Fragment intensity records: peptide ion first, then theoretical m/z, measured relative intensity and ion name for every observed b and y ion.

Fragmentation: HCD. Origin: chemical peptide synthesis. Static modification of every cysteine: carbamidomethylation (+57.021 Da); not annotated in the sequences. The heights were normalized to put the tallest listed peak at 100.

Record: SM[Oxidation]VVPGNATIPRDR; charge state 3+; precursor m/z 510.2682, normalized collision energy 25
175.119/3 = y1;235.075/18 = b2;272.154/1 = y4^2;334.143/17 = b3;433.212/7 = b4;471.759/1 = y8^2;500.270/1 = y9^2;543.300/6 = y4;548.797/100 = y10^2;598.331/39 = y11^2
647.865/59 = y12^2;721.383/1 = y13^2

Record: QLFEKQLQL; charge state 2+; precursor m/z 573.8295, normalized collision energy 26
132.102/26 = y1;242.150/97 = b2;260.160/36 = y2;323.682/2 = b5^2;373.245/7 = y3;387.711/16 = b6^2;389.218/14 = b3;444.253/15 = b7^2;453.258/11 = y7^2;508.282/30 = b8^2
509.800/1 = y8^2;518.261/7 = b4;646.356/27 = b5;758.441/36 = y6;774.414/29 = b6;887.499/27 = b7;905.509/100 = y7;1015.557/5 = b8;1018.593/8 = y8

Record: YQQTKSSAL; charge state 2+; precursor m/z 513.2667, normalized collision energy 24
132.102/12 = y1;203.139/8 = y2;292.129/68 = b2;377.203/2 = y4;412.201/2 = b7^2;420.188/11 = b3;431.735/11 = y8^2;521.235/5 = b4;606.346/25 = y6;649.330/3 = b5
734.404/100 = y7;823.394/6 = b7;862.463/3 = y8;894.432/13 = b8

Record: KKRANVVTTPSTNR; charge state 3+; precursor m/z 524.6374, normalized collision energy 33
129.102/13 = b2^2;175.119/5 = y1;287.651/48 = y5^2;299.693/2 = b5^2;338.175/10 = y6^2;349.227/23 = b6^2;398.761/57 = b7^2;449.285/21 = b8^2;477.242/12 = y4;499.809/28 = b9^2
574.294/100 = y5;598.378/2 = b5;658.357/2 = y12^2;675.342/24 = y6;697.447/12 = b6;722.405/6 = y13^2;776.390/63 = y7;796.515/10 = b7;875.458/5 = y8;897.563/2 = b8
998.611/4 = b9

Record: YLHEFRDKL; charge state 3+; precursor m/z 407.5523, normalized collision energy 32
132.102/9 = y1;260.197/5 = y2;277.155/3 = b2;339.700/4 = y5^2;375.224/2 = y3;404.222/4 = y6^2;414.214/6 = b3;472.751/100 = y7^2;481.230/2 = b7^2;529.293/8 = y8^2
531.325/4 = y4;543.256/1 = b4;545.277/1 = b8^2;678.393/43 = y5;807.436/71 = y6;944.495/5 = y7

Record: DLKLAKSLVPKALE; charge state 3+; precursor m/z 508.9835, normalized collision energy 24
148.060/12 = y1;229.118/8 = b2;261.145/4 = y2;279.168/9 = y5^2;328.703/3 = y6^2;335.218/3 = b6^2;357.213/2 = b3;378.734/4 = b7^2;428.761/2 = y8^2;435.276/7 = b8^2
460.277/1 = y4;470.297/7 = b4;484.811/13 = b9^2;492.808/3 = y9^2;528.327/3 = y10^2;533.337/1 = b10^2;541.334/18 = b5;557.329/100 = y5;584.869/15 = y11^2;597.384/3 = b11^2
632.903/7 = b12^2;648.916/22 = y12^2;656.398/18 = y6;669.429/12 = b6;689.445/12 = b13^2;705.458/1 = y13^2;756.461/2 = b7;769.482/4 = y7;856.514/6 = y8;869.545/3 = b8
968.614/4 = b9

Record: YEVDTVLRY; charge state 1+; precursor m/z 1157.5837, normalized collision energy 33
293.113/14 = b2;338.182/6 = y2;392.182/6 = b3;451.266/5 = y3;507.209/7 = b4;550.335/5 = y4;608.256/14 = b5;651.382/100 = y5;707.325/6 = b6;766.409/5 = y6
820.409/2 = b7;865.478/29 = y7;976.510/18 = b8;994.520/90 = y8

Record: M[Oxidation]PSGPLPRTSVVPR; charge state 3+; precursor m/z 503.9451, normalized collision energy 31
175.119/5 = y1;245.095/19 = b2;272.172/4 = y2;332.127/3 = b3;371.240/2 = y3;389.149/1 = b4;407.748/2 = y7^2;456.275/100 = y8^2;512.817/15 = y9^2;557.341/2 = y5
561.343/40 = y10^2;589.854/69 = y11^2;599.286/1 = b6;633.370/98 = y12^2;658.388/5 = y6;668.358/1 = b13^2;681.896/90 = y13^2

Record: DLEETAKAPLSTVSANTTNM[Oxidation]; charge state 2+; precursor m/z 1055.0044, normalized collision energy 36
166.053/42 = y1;229.118/26 = b2;280.096/100 = y2;358.161/23 = b3;381.144/33 = y3;482.192/18 = y4;487.203/17 = b4;588.251/15 = b5;596.234/12 = y5;659.288/18 = b6
754.304/6 = y7;787.383/10 = b7;858.420/62 = b8;955.473/5 = b9;1068.557/8 = b10;1256.637/3 = b12;1355.705/3 = b13

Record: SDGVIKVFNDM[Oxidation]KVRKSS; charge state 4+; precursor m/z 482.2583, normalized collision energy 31
106.050/75 = y1;203.066/30 = b2;260.088/10 = b3;352.724/3 = y6^2;359.156/3 = b4;426.242/22 = y7^2;477.278/7 = y4;485.598/6 = y12^3;523.292/30 = y13^3;540.777/11 = y9^2
556.315/20 = y14^3;575.322/100 = y15^3;607.661/16 = b16^3;613.665/34 = y16^3;614.311/50 = y10^2;663.845/41 = y11^2;704.441/5 = y6;727.893/29 = y12^2;784.435/13 = y13^2

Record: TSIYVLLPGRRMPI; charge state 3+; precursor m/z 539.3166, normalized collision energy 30
132.102/2 = y1;189.087/12 = b2;229.155/2 = y2;302.171/3 = b3;413.739/2 = y7^2;465.234/1 = b4;470.281/6 = y8^2;526.823/19 = y9^2;576.358/39 = y10^2;657.889/100 = y11^2
694.398/1 = b12^2;714.431/46 = y12^2;757.947/14 = y13^2;826.472/1 = y7

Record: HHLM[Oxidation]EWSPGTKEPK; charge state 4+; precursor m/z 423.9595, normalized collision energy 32
138.066/5 = b2^2;147.113/41 = y1;194.608/6 = b3^2;244.166/100 = y2;251.155/9 = y4^2;268.126/22 = b4^2;275.125/97 = b2;301.679/2 = y5^2;330.190/4 = y6^2;332.647/10 = b5^2
378.716/40 = y7^2;388.209/53 = b3;422.232/18 = y8^2;425.687/8 = b6^2;469.203/14 = b7^2;501.303/10 = y4;515.272/6 = y9^2;519.257/13 = y13^3;535.245/16 = b4;579.793/3 = y10^2
602.351/13 = y5;659.372/28 = y6;664.287/34 = b5;756.425/38 = y7;937.398/6 = b7;1029.536/3 = y9

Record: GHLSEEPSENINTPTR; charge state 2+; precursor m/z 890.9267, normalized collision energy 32
175.119/3 = y1;195.088/100 = b2;308.172/56 = b3;373.219/10 = y3;395.204/10 = b4;474.267/5 = y4;524.246/12 = b5;564.786/2 = y10^2;588.310/6 = y5;653.289/29 = b6
654.297/5 = b12^2;701.394/3 = y6;815.437/8 = y7;862.416/3 = y15^2;944.480/3 = y8;966.416/1 = b9;1031.512/5 = y9;1080.459/2 = b10;1128.564/98 = y10;1193.543/2 = b11
1257.607/23 = y11;1307.586/1 = b12;1386.650/14 = y12;1408.634/2 = b13;1473.682/52 = y13;1586.766/28 = y14

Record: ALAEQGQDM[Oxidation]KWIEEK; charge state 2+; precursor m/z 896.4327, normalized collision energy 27
147.113/25 = y1;185.128/31 = b2;256.166/30 = b3;276.155/59 = y2;385.208/28 = b4;405.198/69 = y3;513.267/19 = b5;518.282/44 = y4;570.288/7 = b6;637.795/5 = b11^2
640.303/8 = y10^2;694.337/8 = b12^2;698.347/10 = b7;704.361/74 = y5;758.859/10 = b13^2;768.854/51 = y12^2;804.372/100 = y13^2;813.374/33 = b8;823.380/16 = b14^2;832.456/12 = y6
860.914/13 = y14^2;960.409/8 = b9;979.492/41 = y7;1088.504/14 = b10;1094.519/19 = y8;1222.577/10 = y9;1274.583/20 = b11;1279.599/54 = y10;1387.667/31 = b12;1407.657/12 = y11
1516.710/21 = b13;1536.700/5 = y12;1607.737/2 = y13;1645.753/2 = b14